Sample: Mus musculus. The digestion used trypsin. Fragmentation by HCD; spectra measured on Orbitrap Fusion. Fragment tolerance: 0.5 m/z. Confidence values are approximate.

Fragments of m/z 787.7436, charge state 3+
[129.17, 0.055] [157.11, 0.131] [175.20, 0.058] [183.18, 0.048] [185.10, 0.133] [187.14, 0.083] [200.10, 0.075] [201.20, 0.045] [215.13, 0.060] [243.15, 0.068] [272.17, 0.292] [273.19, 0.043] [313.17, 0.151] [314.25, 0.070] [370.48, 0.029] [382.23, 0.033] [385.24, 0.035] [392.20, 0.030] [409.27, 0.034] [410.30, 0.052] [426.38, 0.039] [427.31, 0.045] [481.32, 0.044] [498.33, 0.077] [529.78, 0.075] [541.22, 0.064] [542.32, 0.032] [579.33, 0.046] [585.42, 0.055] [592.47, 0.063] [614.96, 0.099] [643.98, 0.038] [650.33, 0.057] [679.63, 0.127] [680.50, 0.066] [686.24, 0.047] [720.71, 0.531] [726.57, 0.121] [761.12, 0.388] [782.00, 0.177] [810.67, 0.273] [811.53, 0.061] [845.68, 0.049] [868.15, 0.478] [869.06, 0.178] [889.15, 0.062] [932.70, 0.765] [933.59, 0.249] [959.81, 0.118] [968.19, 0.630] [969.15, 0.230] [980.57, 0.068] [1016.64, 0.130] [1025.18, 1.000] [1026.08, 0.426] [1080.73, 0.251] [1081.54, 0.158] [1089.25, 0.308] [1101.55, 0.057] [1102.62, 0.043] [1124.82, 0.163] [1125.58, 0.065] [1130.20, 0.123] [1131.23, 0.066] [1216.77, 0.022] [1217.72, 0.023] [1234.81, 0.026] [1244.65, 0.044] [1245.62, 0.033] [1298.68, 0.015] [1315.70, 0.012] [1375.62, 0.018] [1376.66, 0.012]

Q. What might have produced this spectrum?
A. LAQNAEDVYEAVRTQSQLAVR (99%)

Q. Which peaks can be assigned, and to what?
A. 157.11 is a2 or y1-H2O, 175.20 is y1, 185.10 is b2, 313.17 is b3, 409.27 is b4-H2O, 427.31 is b4, 481.32 is b5-NH3, 498.33 is b5, 529.78 is y9++, 614.96 is y11++, 679.63 is y12++, 726.57 is y19+++, 761.12 is y13++, 782.00 is parent-H2O+++, 810.67 is y14++, 868.15 is y15++, 932.70 is y16++, 968.19 is y17++, 1025.18 is y18++, 1089.25 is y19++, 1124.82 is y20++

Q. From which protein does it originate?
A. Serine protease HTRA2, mitochondrial (Htra2, Q9JIY5), residues 420 to 440.